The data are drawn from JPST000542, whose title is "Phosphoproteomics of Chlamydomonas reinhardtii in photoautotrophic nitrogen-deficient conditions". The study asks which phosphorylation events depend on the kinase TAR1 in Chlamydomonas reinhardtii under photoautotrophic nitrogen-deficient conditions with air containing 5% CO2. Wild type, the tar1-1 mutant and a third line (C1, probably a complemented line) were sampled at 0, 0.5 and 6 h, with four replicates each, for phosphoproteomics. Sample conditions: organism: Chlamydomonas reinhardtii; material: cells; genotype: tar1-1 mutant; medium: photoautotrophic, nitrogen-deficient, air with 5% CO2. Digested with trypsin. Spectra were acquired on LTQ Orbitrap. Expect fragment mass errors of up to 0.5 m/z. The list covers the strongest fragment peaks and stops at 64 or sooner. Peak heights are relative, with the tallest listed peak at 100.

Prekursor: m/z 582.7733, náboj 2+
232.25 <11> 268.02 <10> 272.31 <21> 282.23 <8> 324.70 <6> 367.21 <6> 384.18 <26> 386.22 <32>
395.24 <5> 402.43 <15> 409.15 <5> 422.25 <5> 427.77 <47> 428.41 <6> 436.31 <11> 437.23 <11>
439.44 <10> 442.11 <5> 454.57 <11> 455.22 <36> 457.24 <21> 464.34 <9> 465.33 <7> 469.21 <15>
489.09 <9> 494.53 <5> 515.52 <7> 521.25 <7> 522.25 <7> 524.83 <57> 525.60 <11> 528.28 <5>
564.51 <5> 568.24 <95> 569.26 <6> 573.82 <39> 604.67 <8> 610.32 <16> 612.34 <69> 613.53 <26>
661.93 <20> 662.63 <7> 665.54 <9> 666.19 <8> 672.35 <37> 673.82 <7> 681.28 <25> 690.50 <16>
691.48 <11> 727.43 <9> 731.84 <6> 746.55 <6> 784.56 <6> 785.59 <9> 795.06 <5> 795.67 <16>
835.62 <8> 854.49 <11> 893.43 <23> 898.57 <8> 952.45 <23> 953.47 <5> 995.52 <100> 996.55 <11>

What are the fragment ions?
232.25	y2
402.43	y4
612.34	y6
727.43	y7
784.56	y8
898.57	y10
666.19	b7
455.22	b6-H3PO4
568.24	b7-H3PO4
665.54	b8-H3PO4
835.62	b10-H3PO4
573.82	parent-H2O 2+
569.26	b7-H3PO4 iso1
613.53	y6 iso1

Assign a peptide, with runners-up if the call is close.
VS(ph)GGGDLPGLGR
Certainty: 0.99

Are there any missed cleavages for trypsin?
Missed cleavages: none.